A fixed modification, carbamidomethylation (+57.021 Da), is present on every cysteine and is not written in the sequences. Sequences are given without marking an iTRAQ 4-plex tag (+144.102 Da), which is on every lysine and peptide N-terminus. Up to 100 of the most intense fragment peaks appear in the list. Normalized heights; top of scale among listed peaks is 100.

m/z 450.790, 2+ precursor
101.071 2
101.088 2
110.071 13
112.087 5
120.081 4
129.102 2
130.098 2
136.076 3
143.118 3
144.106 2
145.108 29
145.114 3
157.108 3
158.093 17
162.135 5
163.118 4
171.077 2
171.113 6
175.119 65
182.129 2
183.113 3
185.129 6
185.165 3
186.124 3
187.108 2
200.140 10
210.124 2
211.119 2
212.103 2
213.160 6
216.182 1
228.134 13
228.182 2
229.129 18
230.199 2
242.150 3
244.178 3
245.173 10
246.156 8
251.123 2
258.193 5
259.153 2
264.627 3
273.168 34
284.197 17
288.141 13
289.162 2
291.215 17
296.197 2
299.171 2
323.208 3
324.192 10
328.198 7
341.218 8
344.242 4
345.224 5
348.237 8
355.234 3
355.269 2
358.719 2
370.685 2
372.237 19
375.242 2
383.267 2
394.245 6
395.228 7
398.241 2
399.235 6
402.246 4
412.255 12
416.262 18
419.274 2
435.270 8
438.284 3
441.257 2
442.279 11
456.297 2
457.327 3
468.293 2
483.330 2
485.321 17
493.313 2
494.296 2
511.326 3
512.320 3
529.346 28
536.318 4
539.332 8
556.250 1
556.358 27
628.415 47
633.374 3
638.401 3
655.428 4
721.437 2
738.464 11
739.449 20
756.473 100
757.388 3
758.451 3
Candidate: QVIAVAR
Confidence in the match: confident, 99%
PTMs: only the fixed ones | Formula: C37[13C]3H73N12[15N]O10 | Calculated mass: 899.5674 Da | Bond coverage: 6 of 6 | Precursor neutral mass: 899.565 Da | Order not shown by the fragments: none
Annotated peaks: 175.119 [y1 +R], 246.156 [y2 +A], 345.224 [y3 +V], 416.262 [y4 +A], 529.346 [y5 +I], 628.415 [y6 +V], 273.168 [b1 +Q], 372.237 [b2 +V], 485.321 [b3 +I], 556.358 [b4 +A], 655.428 [b5 +V], 157.108 [y1-18], 158.093 [y1-17], 229.129 [y2-17], 328.198 [y3-17], 399.235 [y4-17], 512.320 [y5-17], 468.293 [b3-17], 539.332 [b4-17], 638.401 [b5-17], 245.173 [a1], 344.242 [a2], 457.327 [a3], 442.279 [prec-17^2], 143.118 [int AV-28], 171.113 [int AV], 185.129 [int IA], 185.165 [int VI-28], 213.160 [int VI], 242.150 [int AVA], 284.197 [int VIA], 355.234 [int IAVA], 383.267 [int VIAV], 101.071 [immonium Q], 112.087 [immonium R-17], 145.108 [intact tag]

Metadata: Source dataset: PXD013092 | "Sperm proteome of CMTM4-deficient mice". The sample comes from Mus musculus. Proteins were digested with trypsin. Acquisition instrument: Q Exactive.